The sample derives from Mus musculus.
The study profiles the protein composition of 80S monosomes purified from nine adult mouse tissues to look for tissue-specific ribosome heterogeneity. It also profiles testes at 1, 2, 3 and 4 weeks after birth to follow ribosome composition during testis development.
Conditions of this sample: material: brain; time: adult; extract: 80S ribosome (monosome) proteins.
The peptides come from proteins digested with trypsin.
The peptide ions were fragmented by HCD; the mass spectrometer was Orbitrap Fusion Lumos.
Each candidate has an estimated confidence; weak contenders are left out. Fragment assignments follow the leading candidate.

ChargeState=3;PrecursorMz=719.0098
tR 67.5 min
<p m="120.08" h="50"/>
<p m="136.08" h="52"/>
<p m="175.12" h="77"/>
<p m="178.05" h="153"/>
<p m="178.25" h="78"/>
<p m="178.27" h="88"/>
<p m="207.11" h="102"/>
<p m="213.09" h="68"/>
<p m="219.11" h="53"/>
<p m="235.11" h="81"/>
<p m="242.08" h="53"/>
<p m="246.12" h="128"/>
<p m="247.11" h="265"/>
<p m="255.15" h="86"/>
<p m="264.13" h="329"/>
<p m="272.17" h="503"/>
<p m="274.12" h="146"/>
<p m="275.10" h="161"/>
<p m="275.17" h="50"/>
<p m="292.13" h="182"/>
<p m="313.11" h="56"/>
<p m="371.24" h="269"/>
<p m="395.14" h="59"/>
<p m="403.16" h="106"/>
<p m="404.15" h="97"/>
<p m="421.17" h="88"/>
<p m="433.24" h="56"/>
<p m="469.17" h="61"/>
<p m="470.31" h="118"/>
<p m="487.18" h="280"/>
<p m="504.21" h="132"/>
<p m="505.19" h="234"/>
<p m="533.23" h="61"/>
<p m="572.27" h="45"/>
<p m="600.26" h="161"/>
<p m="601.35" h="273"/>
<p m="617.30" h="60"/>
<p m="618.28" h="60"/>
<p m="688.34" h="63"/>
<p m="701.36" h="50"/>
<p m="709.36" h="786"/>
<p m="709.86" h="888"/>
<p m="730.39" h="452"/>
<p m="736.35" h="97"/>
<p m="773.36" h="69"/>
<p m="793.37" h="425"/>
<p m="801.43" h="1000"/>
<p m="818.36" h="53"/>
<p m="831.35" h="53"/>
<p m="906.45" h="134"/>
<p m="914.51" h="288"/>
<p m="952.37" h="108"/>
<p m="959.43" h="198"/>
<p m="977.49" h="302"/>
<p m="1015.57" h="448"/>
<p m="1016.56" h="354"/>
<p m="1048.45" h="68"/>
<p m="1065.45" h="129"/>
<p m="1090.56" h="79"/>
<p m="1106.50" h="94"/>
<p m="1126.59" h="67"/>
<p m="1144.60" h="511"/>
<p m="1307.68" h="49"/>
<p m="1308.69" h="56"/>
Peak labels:
275.17: y2
433.24: y4
736.35: y7
793.37: y8
906.45: y9
977.49: y10
235.11: b2
395.14: b3
952.37: b9
1065.45: b10
207.11: a2
120.08: Imm-F
Peptide call: SFC(cam)SMAGPNLIAIGSSESAQK, high
Modified residues: carbamidomethylation on C3 | Share of listed intensity explained: 14% | Backbone bonds with an ion: 10 of 20 | Protein match: N(G),N(G)-dimethylarginine dimethylaminohydrolase 1 (Ddah1, Q9CWS0)
Probably mixed in: QYETLAEMVVPR, 2+, precursor 718.36. Ions: y1 175.12, y2 272.17, b2 292.13, y3 371.24, b3 421.17, y4 470.31, y5 601.35, y6 730.39, y7 801.43, y8 914.51, y9 1015.57, y10 1144.60